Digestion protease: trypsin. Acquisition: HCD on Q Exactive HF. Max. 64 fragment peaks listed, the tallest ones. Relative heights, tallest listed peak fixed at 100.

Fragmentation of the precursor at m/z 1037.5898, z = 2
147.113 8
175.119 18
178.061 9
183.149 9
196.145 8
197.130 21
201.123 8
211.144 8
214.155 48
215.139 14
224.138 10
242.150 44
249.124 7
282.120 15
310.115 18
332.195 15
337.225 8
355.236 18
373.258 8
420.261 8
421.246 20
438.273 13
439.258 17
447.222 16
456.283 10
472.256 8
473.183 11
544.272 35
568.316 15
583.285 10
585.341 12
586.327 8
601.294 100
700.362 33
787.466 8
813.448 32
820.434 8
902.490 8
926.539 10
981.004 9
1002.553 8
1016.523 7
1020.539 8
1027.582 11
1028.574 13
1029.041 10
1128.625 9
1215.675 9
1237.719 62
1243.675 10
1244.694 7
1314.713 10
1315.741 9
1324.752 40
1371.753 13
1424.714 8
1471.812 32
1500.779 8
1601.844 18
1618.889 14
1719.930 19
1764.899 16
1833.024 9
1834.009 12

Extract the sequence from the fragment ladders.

Since the precursor at m/z 1037.5898 has charge 2+, its neutral mass is 2073.165 Da.

y series, C-terminal end first, starting from the mass of water plus a proton (19.018):
y1 147.113: +128.095 = K
y? 332.195: +185.082 = a gap that fits A + N, or G + Q (order open)
y? 447.222: +115.027 = possibly D
y? 544.272: +97.050 = P
y? 601.294: +57.022 = G
y? 700.362: +99.068 = V
y? 813.448: +113.086 = L/I
y? 926.539: +113.091 = L/I
y? 1027.582: +101.043 = T
y? 1237.719: +210.137 = a gap that fits L/I + P (order open)
y? 1324.752: +87.033 = S
y? 1471.812: +147.060 = F
y? 1618.889: +147.077 = F
y? 1719.930: +101.041 = T
y? 1833.024: +113.094 = L/I
From the final y ion to the full peptide (MH+): 241.15 = a gap that fits L/I + Q (order open)

b series read N-terminus first; origin at a proton (1.007):
b2 242.150: +241.143 = a gap that fits L/I + Q (order open)
b3 355.236: +113.086 = L/I
b4 456.283: +101.047 = T

Partial sequence: [241.143]LTFFS[210.137]TLLVGP[115.027][185.082]K. L is written for L/I.

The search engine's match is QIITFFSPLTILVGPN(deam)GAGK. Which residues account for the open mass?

QI weighs 241.143, for the gap of 241.143.
PL weighs 210.137, for the gap of 210.137.
N(deam) weighs 115.027, for the gap of 115.027.
GAG weighs 185.080, for the gap of 185.082.
Whole peptide: calculated 2073.151 Da, measured 2073.165.

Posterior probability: 0.99
Annotated peaks: 147.113 is y1, 183.149 is int(PL-CO), 197.130 is int(IT-H2O), 211.144 is int(PL), 214.155 is a2, 215.139 is int(IT), 224.138 is b2-H2O, 242.150 is b2, 249.124 is int(TF), 332.195 is y4, 337.225 is b3-H2O, 355.236 is b3, 438.273 is b4-H2O, 439.258 is b4-NH3, 447.222 is y5, 456.283 is b4, 544.272 is y6, 585.341 is b5-H2O, 586.327 is b5-NH3, 601.294 is y7, 700.362 is y8, 813.448 is y9, 820.434 is b7-NH3, 926.539 is y10, 1027.582 is y11, 1028.574 is p-H2O(2+), 1237.719 is y13, 1244.694 is b11-NH3, 1324.752 is y14, 1471.812 is y15, 1601.844 is y16-NH3, 1618.889 is y16, 1719.930 is y17, 1833.024 is y18